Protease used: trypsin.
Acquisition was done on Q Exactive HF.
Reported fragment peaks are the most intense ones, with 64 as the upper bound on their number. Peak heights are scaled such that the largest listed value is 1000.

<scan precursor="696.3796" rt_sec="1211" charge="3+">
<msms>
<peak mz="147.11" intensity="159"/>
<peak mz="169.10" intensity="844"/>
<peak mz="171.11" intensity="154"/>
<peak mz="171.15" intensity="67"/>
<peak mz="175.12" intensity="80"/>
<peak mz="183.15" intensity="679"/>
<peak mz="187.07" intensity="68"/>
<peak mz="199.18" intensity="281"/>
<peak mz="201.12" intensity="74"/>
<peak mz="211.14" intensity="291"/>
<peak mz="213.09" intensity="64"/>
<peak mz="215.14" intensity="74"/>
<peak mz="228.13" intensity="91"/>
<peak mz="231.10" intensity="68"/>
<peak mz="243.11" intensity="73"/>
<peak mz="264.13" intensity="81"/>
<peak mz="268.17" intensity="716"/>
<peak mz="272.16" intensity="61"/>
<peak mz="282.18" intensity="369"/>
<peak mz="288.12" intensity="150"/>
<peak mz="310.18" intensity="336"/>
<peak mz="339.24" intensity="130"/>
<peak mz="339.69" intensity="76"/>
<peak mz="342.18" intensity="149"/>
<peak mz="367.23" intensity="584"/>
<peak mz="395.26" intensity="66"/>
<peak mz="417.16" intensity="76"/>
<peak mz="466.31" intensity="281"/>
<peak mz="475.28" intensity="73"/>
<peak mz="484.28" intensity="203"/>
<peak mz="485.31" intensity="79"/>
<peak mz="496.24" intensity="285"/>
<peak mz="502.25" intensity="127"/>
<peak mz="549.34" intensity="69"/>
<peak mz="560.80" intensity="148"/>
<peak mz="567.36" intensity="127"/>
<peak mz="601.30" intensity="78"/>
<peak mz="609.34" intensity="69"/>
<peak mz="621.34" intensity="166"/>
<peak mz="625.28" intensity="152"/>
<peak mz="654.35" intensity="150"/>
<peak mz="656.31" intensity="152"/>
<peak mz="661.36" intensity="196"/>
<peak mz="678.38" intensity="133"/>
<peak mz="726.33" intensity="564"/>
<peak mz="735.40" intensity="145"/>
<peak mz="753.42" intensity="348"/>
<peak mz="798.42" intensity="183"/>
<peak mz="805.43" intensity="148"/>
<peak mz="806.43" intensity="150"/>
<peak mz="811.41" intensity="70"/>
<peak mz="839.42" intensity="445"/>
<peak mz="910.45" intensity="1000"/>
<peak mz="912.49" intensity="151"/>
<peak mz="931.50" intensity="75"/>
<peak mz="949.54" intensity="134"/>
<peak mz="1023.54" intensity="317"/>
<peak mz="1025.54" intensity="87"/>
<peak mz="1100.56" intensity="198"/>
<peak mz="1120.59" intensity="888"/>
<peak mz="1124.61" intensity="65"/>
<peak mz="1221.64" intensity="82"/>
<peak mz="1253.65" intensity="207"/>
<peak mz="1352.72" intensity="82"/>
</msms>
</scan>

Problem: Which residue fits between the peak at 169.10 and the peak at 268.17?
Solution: Gap of 99.07 observed, consistent with residue mass 99.07 for valine (V).

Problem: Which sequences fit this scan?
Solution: PAVVVTEGITPIAITEGEYK
Reliability: confident

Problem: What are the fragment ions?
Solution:
- 147.11: y(1)
- 169.10: b(2)
- 171.11: int AV
- 183.15: int PI-CO
- 187.07: int EG
- 201.12: int VT
- 211.14: int PI
- 213.09: int TE-H2O
- 215.14: int IT
- 231.10: int TE
- 268.17: b(3)
- 272.16: int GIT
- 282.18: int PIA
- 288.12: int TEG
- 310.18: y(2)
- 339.24: a(4)
- 367.23: b(4)
- 395.26: int PIAI
- 417.16: int TEGE
- 466.31: b(5)
- 496.24: y(4)
- 549.34: b(6)-H2O
- 560.80: y(10)++
- 625.28: y(5)
- 678.38: b(7)-H2O
- 726.33: y(6)
- 753.42: b(8)
- 811.41: y(15)++
- 839.42: y(7)
- 910.45: y(8)
- 949.54: b(10)-H2O
- 1023.54: y(9)
- 1120.59: y(10)
- 1221.64: y(11)

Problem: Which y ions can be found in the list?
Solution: y1, y2, y4, y5, y6, y7, y8, y9, y10, y11 and y15.

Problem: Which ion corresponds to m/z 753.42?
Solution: At m/z 753.42: b(8), corresponding to the first 8 residues (PAVVVTEG), charge 1+.